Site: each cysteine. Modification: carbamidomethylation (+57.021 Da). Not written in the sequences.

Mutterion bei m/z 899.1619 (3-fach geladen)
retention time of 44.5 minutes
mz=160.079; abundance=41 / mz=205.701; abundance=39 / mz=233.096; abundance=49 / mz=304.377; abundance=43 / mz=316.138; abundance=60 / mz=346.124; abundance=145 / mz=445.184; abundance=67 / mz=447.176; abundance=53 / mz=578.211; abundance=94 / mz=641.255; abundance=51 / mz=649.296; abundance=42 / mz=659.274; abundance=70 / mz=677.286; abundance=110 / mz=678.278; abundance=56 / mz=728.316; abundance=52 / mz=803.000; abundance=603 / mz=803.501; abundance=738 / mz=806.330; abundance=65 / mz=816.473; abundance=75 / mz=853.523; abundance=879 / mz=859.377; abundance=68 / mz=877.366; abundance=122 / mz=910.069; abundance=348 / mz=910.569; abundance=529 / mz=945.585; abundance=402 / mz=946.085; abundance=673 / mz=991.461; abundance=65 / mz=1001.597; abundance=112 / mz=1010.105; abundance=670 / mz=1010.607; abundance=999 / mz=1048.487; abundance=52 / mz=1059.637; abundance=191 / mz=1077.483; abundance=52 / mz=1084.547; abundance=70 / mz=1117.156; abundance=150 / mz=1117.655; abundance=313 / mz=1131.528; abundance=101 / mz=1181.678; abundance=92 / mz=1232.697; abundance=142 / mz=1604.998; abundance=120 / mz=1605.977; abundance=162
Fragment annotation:
b2	233.096
b3-H2O	316.138
internal TQ[Deamidated]D	346.124
b4-H2O	445.184
internal TTQ[Deamidated]D	447.176
b5	578.211
b6-H2O	659.274
b6	677.286
y15 2+	803.000
y15 2+ iso1	803.501
b7	806.330
y16 2+	853.523
b8	877.366
y17 2+	910.069
y17 2+ iso1	910.569
y18 2+	945.585
y18 2+ iso1	946.085
y19-NH3 2+	1001.597
y19 2+	1010.105
y19 2+ iso1	1010.607
y20 2+	1059.637
y21 2+	1117.156
y21 2+ iso1	1117.655
y22 2+	1181.678
y15	1604.998
Sequence: MTTQ[Deamidated]DVEAITPQSLINIRPVVAAVK (confidence 90%)
Modified residues: deamidation on Q4; Chemical formula: C118H203N31O38S; Share of listed intensity explained: 87%; Species: Ferrimicrobium acidiphilum; Precursor neutral mass: 2694.464 Da; Residues the ladder does not order: M1-T2, P11-K25

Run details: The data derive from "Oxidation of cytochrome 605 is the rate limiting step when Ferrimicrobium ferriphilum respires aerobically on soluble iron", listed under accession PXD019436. Sample species: Ferrimicrobium acidiphilum DSM 19497. The sample: strain: DSM 19497; material: cells. Peptides were generated by digestion with trypsin. How were the spectra acquired? On Orbitrap Fusion, using HCD.